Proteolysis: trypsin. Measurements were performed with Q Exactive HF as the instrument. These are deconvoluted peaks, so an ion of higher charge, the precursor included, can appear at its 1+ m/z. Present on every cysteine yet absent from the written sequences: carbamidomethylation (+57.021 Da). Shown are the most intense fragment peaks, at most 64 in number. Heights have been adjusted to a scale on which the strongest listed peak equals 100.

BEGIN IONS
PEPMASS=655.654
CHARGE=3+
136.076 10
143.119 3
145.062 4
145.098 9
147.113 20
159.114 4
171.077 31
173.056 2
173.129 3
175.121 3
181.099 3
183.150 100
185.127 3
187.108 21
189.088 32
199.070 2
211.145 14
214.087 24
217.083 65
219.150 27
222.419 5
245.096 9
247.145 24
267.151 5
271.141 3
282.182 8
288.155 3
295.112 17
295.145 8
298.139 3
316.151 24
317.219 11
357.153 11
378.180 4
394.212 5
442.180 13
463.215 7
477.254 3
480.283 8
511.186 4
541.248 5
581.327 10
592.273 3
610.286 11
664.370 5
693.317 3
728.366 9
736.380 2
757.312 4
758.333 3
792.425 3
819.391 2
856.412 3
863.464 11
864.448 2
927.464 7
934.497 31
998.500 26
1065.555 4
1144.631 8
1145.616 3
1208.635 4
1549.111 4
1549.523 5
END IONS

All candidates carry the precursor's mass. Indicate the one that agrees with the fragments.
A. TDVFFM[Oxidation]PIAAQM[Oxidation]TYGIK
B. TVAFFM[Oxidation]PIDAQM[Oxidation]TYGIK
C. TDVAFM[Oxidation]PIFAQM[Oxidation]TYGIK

Chosen: A (TDVFFM[Oxidation]PIAAQM[Oxidation]TYGIK).

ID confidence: 99%
Marked peaks:
ion	m/z
b2	217.083
a2	189.088
y9-CH4SO	934.497
y9	998.500
b3	316.151
y1	147.113
FFM[Oxidation] internal	442.180
b5	610.286
y3	317.219
y8-CH4SO	863.464
imm. Y	136.076
y5	581.327
y6	728.366
y11-CH4SO	1144.631
y4	480.283
PIA internal	282.182
b4	463.215
y8	927.464
VFFM[Oxidation] internal	541.248
y6-CH4SO	664.370
VFF internal	394.212
y11	1208.635
y3²⁺	159.114
b6	757.312
y7-CH4SO	792.425
y7	856.412
b5-H2O	592.273
AAQ internal	271.141
b3-H2O	298.139
a3	288.155
b2-H2O	199.070